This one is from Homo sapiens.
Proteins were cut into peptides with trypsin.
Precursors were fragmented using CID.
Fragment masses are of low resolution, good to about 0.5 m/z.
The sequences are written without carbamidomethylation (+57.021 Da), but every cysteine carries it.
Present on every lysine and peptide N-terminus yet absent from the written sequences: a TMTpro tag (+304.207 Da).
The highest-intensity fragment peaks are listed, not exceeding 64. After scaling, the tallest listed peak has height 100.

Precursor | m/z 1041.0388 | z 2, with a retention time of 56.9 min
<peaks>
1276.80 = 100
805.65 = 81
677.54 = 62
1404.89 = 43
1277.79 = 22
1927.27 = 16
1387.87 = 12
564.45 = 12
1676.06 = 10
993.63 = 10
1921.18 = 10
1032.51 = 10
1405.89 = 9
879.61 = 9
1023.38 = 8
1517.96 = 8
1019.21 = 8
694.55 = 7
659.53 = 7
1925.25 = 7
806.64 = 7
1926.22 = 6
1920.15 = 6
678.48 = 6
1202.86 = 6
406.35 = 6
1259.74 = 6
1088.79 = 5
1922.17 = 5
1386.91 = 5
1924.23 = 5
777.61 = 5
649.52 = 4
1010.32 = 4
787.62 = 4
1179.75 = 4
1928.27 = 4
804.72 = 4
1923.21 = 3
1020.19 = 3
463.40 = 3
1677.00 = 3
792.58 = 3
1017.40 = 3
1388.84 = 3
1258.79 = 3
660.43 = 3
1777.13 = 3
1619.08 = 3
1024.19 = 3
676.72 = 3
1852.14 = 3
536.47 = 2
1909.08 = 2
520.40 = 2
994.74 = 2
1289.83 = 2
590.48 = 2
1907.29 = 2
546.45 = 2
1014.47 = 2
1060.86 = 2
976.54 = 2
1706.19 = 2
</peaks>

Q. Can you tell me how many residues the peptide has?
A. Number of residues: 16.

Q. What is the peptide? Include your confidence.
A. TGTLQPWNSDSTLNSR
How sure: 0.99
Alternatives: none

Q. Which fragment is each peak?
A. b(1) = 406.35 | b(2) = 463.40 | a(3) = 536.47 | b(3)-H2O = 546.45 | b(3) = 564.45 | y(5) = 590.48 | a(4) = 649.52 | y(6) or b(4) = 677.54 | a(5) = 777.61 | b(5)-H2O = 787.62 | y(7) = 792.58 | b(5) = 805.65 | b(5)+i = 806.64 | y(8) = 879.61 | y(9)-NH3 = 976.54 | y(9) = 993.63 | y(9)+i = 994.74 | parent-H2O^2 = 1032.51 | a(7) = 1060.86 | b(7) = 1088.79 | y(10) = 1179.75 | b(8) = 1202.86 | y(11)-H2O = 1258.79 | y(11)-NH3 = 1259.74 | y(11) = 1276.80 | y(11)+i = 1277.79 | b(9) = 1289.83 | b(10)-NH3 = 1387.87 | b(10)-NH3+i = 1388.84 | y(12) or b(10) = 1404.89 | y(13) = 1517.96 | y(14) = 1619.08 | y(15) = 1676.06 | y(15)+i = 1677.00 | b(13) = 1706.19

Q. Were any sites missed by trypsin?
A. It has none.

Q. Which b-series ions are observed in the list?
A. b1, b2, b3, b5, b7, b8, b9 and b13.

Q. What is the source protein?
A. Rac GTPase-activating protein 1 (RACGAP1, Q9H0H5), residues 249 to 264.

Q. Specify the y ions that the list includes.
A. y5, y7, y8, y9, y10, y11, y13, y14 and y15.